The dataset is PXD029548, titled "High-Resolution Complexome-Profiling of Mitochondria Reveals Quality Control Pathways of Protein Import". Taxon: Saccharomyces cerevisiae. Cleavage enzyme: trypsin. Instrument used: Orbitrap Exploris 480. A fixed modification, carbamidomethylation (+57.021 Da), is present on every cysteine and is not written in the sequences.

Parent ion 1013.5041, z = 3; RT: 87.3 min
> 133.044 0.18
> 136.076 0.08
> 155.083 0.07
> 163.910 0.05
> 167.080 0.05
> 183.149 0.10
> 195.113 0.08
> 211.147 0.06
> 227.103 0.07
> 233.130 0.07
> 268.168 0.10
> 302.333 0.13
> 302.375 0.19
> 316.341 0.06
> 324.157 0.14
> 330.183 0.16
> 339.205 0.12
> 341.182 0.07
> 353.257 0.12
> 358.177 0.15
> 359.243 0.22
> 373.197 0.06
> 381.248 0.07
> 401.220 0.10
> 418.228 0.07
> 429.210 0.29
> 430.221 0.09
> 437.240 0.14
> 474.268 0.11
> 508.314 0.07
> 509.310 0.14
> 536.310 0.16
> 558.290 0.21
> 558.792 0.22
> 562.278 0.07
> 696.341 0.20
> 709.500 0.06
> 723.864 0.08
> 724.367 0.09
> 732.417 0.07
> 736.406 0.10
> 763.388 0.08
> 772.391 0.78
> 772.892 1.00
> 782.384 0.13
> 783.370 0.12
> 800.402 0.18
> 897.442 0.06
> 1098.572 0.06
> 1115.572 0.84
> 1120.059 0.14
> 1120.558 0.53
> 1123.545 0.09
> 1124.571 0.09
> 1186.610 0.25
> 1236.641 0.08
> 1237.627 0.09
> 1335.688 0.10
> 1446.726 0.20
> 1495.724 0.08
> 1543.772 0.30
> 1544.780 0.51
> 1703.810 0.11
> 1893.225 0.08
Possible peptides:
#1 LGPLQGSM[Oxidation]PPELVCPPYAPGETKEDIAR [99%]
Mods: oxidation on M8; Elemental formula: C133H212N34O43S2; Theoretical neutral mass: 3037.4889 Da; Mass error: +0.5 ppm; Share of listed intensity explained: 75%; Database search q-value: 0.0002; Source protein: L-lactate dehydrogenase (cytochrome) (CYB2, P00175); Location: 161-188; Organism: Saccharomyces cerevisiae
Ion assignments:
> 133.044 0.18 [C(cam) immonium]
> 136.076 0.08 [Y immonium]
> 155.083 0.07 [internal-GP]
> 163.910 0.05 [unassigned]
> 167.080 0.05 [unassigned]
> 183.149 0.10 [unassigned]
> 195.113 0.08 [internal-PP]
> 211.147 0.06 [unassigned]
> 227.103 0.07 [internal-PE]
> 233.130 0.07 [unassigned]
> 268.168 0.10 [b3]
> 302.333 0.13 [unassigned]
> 302.375 0.19 [unassigned]
> 316.341 0.06 [unassigned]
> 324.157 0.14 [internal-PPE]
> 330.183 0.16 [unassigned]
> 339.205 0.12 [internal-PLQ]
> 341.182 0.07 [unassigned]
> 353.257 0.12 [a4]
> 358.177 0.15 [internal-PPY]
> 359.243 0.22 [y3]
> 373.197 0.06 [unassigned]
> 381.248 0.07 [b4]
> 401.220 0.10 [unassigned]
> 418.228 0.07 [unassigned]
> 429.210 0.29 [unassigned]
> 430.221 0.09 [unassigned]
> 437.240 0.14 [internal-PPEL]
> 474.268 0.11 [y4]
> 508.314 0.07 [unassigned]
> 509.310 0.14 [b5]
> 536.310 0.16 [internal-PPELV]
> 558.290 0.21 [y10(2+)]
> 558.792 0.22 [y10(2+) 13C]
> 562.278 0.07 [unassigned]
> 696.341 0.20 [internal-PPELVC]
> 709.500 0.06 [unassigned]
> 723.864 0.08 [y13(2+)]
> 724.367 0.09 [y13(2+) 13C]
> 732.417 0.07 [unassigned]
> 736.406 0.10 [b8-CH4SO]
> 763.388 0.08 [y14-H2O(2+)]
> 772.391 0.78 [y14(2+)]
> 772.892 1.00 [y14(2+) 13C]
> 782.384 0.13 [b8-H2O]
> 783.370 0.12 [b8-NH3]
> 800.402 0.18 [b8]
> 897.442 0.06 [b9]
> 1098.572 0.06 [unassigned]
> 1115.572 0.84 [y10]
> 1120.059 0.14 [y20(2+)]
> 1120.558 0.53 [unassigned]
> 1123.545 0.09 [b11]
> 1124.571 0.09 [unassigned]
> 1186.610 0.25 [y11]
> 1236.641 0.08 [b12]
> 1237.627 0.09 [unassigned]
> 1335.688 0.10 [b13]
> 1446.726 0.20 [y13]
> 1495.724 0.08 [b14]
> 1543.772 0.30 [y14]
> 1544.780 0.51 [y14 13C]
> 1703.810 0.11 [y15]
> 1893.225 0.08 [unassigned]